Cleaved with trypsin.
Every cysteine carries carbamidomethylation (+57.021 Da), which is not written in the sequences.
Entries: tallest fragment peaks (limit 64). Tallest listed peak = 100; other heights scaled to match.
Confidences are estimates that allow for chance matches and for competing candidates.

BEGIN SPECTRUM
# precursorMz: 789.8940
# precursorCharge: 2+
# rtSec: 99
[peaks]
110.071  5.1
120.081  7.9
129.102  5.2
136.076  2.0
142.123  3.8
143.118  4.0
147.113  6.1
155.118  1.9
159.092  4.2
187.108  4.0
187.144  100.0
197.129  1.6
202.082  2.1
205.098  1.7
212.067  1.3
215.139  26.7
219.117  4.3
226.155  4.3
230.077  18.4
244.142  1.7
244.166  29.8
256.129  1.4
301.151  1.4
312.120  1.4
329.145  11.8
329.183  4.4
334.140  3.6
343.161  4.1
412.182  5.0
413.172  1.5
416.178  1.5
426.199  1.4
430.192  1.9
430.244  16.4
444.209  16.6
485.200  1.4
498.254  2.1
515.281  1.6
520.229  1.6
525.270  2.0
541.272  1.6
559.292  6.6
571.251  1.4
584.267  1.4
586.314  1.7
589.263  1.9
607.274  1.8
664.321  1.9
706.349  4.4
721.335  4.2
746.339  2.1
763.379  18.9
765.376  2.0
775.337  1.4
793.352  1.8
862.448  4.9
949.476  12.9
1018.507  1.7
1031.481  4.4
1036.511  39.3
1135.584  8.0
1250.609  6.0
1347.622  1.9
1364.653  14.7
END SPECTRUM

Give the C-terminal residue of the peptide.
Lysine (K)

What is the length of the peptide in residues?
Number of residues: 14.

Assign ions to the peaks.
- Imm-F, 120.081
- y1-H2O, 129.102
- y1, 147.113
- Imm-W, 159.092
- int. VS, 187.108
- a2, 187.144
- b2-H2O, 197.129
- int. ND-CO, 202.082
- int. GF, 205.098
- b2, 215.139
- y2-H2O, 226.155
- int. ND, 230.077
- y2, 244.166
- int. NDV, 329.145
- b3, 329.183
- int. GFE, 334.140
- int. IND, 343.161
- int. NDVS, 416.178
- b4-H2O, 426.199
- y3, 430.244
- b4, 444.209
- b5-H2O, 525.270
- y4-H2O, 541.272
- y4, 559.292
- y5, 706.349
- y6, 763.379
- y7, 862.448
- y8, 949.476
- y9-H2O, 1018.507
- y9, 1036.511
- y10, 1135.584
- y11, 1250.609
- y12-NH3, 1347.622
- y12, 1364.653

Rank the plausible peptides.
TINDVSSVGFEWPK
Match confidence: secure, 99%

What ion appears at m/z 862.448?
Assignment for m/z 862.448: y7, i.e. the last 7 residues (VGFEWPK), charge 1+.